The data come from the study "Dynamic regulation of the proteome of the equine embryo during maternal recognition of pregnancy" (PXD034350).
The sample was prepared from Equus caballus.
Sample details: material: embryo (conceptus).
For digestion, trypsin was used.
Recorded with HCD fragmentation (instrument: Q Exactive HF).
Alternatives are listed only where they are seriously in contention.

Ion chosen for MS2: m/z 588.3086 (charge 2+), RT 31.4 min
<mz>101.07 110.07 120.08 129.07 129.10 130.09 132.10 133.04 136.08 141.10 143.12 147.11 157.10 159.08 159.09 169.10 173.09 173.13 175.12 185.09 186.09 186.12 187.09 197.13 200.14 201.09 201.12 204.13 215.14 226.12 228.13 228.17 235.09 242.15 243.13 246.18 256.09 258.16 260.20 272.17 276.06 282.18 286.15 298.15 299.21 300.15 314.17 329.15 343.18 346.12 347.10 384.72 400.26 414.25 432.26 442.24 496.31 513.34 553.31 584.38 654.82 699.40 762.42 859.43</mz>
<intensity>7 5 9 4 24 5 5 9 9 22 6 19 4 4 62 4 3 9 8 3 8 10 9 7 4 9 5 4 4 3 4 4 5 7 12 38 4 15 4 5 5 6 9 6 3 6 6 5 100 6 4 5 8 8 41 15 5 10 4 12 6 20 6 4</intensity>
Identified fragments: Q immonium at 101.07, y1 at 132.10, C(cam) immonium at 133.04, b1 at 186.12, y2-H2O at 242.15, y2-NH3 at 243.13, b2-NH3 at 282.18, b2 at 299.21, y3-NH3 at 300.15, b3 at 400.26, b4-NH3 at 496.31, b4 at 513.34, b5 at 584.38, b6 at 699.40, b7 at 859.43
Peptide call: (+57.02)-KITIADC(+57.02)GQI [35%]